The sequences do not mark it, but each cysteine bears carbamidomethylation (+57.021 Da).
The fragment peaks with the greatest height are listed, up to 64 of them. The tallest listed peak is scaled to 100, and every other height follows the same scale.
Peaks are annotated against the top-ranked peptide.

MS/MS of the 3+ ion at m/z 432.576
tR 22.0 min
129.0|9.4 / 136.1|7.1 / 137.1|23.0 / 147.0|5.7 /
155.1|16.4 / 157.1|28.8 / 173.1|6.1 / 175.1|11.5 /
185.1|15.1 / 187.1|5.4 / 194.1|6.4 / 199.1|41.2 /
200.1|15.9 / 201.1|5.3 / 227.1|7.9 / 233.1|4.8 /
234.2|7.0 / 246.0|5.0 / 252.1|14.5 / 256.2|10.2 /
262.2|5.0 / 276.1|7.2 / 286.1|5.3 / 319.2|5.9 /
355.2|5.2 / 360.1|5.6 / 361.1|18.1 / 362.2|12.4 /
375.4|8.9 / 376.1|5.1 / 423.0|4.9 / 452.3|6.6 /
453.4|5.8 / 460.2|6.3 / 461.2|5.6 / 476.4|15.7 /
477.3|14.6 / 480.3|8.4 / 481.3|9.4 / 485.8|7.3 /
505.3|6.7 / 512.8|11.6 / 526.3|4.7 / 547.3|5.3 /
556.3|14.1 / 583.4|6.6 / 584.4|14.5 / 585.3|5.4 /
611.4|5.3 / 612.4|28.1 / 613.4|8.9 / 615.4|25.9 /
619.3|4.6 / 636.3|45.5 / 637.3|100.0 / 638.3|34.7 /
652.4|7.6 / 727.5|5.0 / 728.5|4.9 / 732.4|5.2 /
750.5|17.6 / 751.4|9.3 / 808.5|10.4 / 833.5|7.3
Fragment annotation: y1 155.1, y2 256.2, y3 355.2, y5 615.4, y7 808.5, y9²⁺ 512.8, y10²⁺ 556.3, b2 185.1, y1-H2O 137.1, a2 157.1, imm(Y) 136.1
Candidate sequences:
1) ALSSEGK[Label:13C(6)15N(2)]PYVTK[Label:13C(6)15N(2)] - 99%
Modifications: a heavy SILAC label on K7 and a heavy SILAC label on K12
Bond coverage: 7 of 11
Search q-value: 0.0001
Protein match: Spectrin alpha chain, non-erythrocytic 1 (SPTAN1, Q13813)
Protein's organism: Homo sapiens
Observed mass: 1294.706 Da
Residues the ladder does not order: A1-L2, S4-E5, G6-K7, P8-Y9

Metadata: Biological source: Homo sapiens. Sample conditions: strain: HEK293 Flp-In T-REx; material: whole cell lysate; medium: SILAC DMEM high glucose with 10% dialyzed FBS; time: 72 h after siRNA transfection; silac mix: TRABD siRNA versus non-targeting siRNA. Peptides were produced with trypsin as the protease. Fragmentation by HCD; spectra measured on Orbitrap Ascend. The fragment scans are low resolution (about ±0.5 m/z).